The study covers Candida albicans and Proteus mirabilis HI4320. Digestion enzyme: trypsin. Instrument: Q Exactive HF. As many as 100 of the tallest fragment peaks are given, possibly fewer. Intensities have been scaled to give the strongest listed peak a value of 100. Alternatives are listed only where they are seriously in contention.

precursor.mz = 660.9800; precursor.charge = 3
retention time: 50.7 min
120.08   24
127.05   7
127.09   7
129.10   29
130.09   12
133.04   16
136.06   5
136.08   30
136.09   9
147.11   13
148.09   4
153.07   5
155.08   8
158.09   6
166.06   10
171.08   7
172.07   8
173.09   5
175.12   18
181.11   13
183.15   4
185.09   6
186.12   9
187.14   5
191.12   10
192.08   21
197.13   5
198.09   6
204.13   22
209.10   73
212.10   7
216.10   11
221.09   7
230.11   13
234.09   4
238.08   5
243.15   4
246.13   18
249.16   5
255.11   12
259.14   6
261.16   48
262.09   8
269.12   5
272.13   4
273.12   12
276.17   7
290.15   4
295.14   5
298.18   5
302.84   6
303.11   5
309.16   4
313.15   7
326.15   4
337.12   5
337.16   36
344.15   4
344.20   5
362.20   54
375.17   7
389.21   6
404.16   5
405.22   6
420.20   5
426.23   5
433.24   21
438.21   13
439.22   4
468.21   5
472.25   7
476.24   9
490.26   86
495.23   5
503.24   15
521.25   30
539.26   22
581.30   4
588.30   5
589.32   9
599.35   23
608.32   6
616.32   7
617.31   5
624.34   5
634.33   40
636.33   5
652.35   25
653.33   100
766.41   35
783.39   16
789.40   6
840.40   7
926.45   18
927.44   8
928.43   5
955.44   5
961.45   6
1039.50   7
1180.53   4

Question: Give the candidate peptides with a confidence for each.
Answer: AHQTTIMGNTC[Carbamidomethyl]LYGATGGK
Confidence: confident

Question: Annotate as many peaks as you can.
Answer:
m/z 147.11: y1
m/z 204.13: y2
m/z 261.16: y3
m/z 362.20: y4
m/z 433.24: y5
m/z 490.26: y6
m/z 653.33: y7
m/z 766.41: y8
m/z 926.45: y9
m/z 955.44: y18²⁺
m/z 209.10: b2
m/z 337.16: b3
m/z 438.21: b4
m/z 539.26: b5
m/z 652.35: b6
m/z 783.39: b7
m/z 840.40: b8
m/z 129.10: y1-H2O
m/z 130.09: y1-NH3
m/z 186.12: y2-H2O
m/z 243.15: y3-H2O
m/z 344.20: y4-H2O
m/z 173.09: y4-NH3²⁺
m/z 472.25: y6-H2O
m/z 1180.53: y12-H2O
m/z 420.20: b4-H2O
m/z 521.25: b5-H2O
m/z 634.33: b6-H2O
m/z 181.11: a2
m/z 172.07: int GN
m/z 198.09: int NT-H2O
m/z 212.10: int QT-H2O
m/z 216.10: int NT
m/z 221.09: int YG
m/z 230.11: int QT
m/z 255.11: int GNT-H2O
m/z 262.09: int TC[Carbamidomethyl]
m/z 273.12: int GNT
m/z 303.11: int MGN
m/z 375.17: int TC[Carbamidomethyl]L
m/z 404.16: int MGNT
m/z 405.22: int LYGA
m/z 133.04: immonium C(cam)
m/z 136.08: immonium Y

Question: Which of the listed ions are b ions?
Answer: b2, b3, b4, b5, b6, b7 and b8.

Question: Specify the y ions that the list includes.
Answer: y1, y2, y3, y4, y5, y6, y7, y8, y9 and y18.

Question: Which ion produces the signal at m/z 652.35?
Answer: The peak at m/z 652.35 is assigned to b6, which represents the first 6 residues (AHQTTI), charge 1+.